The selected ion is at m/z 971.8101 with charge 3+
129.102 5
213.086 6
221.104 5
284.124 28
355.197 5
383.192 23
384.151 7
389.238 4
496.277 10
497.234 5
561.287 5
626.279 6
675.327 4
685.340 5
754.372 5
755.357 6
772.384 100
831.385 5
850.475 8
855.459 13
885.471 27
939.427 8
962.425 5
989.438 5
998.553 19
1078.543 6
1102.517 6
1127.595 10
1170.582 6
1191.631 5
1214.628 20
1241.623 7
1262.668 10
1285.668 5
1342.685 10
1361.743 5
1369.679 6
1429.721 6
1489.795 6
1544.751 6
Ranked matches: {"DPAVISK[Carbamidomethyl]SPSMAQDSGASELLPNGDLEK": "likely"}
Neutral mass: 2912.408 Da
Identified fragments:
ion	m/z
y(3)+	389.238
y(5)+	561.287
y(6)+	675.327
y(7)+	772.384
y(8)+	885.471
y(9)+	998.553
y(10)+	1127.595
y(11)+	1214.628
y(12)+	1285.668
y(13)+	1342.685
y(14)+	1429.721
y(15)+	1544.751
b(2)+	213.086
b(3)+	284.124
b(4)+	383.192
b(5)+	496.277
b(8)+	855.459
b(11)+	1170.582
b(12)+	1241.623
b(13)+	1369.679
b(13)++	685.340
y(1)-H2O+	129.102
y(7)-H2O+	754.372
y(7)-NH3+	755.357
a(4)+	355.197
internal-PNGD	384.151
internal-PNGDL	497.234
internal-PNGDLE	626.279

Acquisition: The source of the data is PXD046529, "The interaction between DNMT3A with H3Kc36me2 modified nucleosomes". Sample organism: Homo sapiens. Experimental condition: material: recombinant DNMT3A1 (1-427) in complex with H3Kc36me2 nucleosomes; treatment: EDC/sulfo-NHS cross-linking; extract: gel bands above DNMT3A1 1-427, tryptic digest. Digest: trypsin. What were the spectra measured on? Orbitrap Fusion Lumos.